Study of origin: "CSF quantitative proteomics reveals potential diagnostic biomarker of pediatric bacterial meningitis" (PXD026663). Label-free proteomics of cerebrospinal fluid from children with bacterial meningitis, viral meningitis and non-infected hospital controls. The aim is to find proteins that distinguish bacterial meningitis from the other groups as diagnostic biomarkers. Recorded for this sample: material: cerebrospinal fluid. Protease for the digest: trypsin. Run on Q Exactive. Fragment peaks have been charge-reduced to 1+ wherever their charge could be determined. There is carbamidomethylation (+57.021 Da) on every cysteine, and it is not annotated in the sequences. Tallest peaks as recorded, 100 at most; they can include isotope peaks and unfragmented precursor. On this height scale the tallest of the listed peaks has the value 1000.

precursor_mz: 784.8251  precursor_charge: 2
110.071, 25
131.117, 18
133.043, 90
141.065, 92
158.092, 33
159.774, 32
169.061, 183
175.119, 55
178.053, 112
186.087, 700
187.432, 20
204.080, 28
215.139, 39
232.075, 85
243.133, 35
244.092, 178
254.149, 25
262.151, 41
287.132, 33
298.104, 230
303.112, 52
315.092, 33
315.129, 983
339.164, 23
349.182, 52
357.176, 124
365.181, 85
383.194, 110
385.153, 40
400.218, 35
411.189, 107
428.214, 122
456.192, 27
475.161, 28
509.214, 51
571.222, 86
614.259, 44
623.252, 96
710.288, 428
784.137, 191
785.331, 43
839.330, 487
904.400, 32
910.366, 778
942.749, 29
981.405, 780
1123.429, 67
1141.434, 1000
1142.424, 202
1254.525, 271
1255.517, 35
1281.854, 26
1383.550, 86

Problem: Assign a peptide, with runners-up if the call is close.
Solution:
#1 ANELCAAESNCSSR: very strong, 99%

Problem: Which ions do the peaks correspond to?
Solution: 133.043 -> imm. C(cam); 158.092 -> a2; 169.061 -> b2-NH3; 175.119 -> y1; 186.087 -> b2; 204.080 -> internal CA-CO; 215.139 -> internal EL-CO; 232.075 -> internal CA; 243.133 -> internal EL; 244.092 -> internal NE; 262.151 -> y2; 287.132 -> a3; 298.104 -> b3-NH3; 303.112 -> internal CAA; 315.129 -> b3; 339.164 -> internal NEL-H2O; 349.182 -> y3; 357.176 -> internal NEL; 400.218 -> a4; 411.189 -> b4-NH3; 428.214 -> b4; 509.214 -> y4; 571.222 -> y10++; 623.252 -> y5; 710.288 -> y6; 839.330 -> y7; 910.366 -> y8; 981.405 -> y9; 1123.429 -> y10-H2O; 1141.434 -> y10; 1254.525 -> y11; 1383.550 -> y12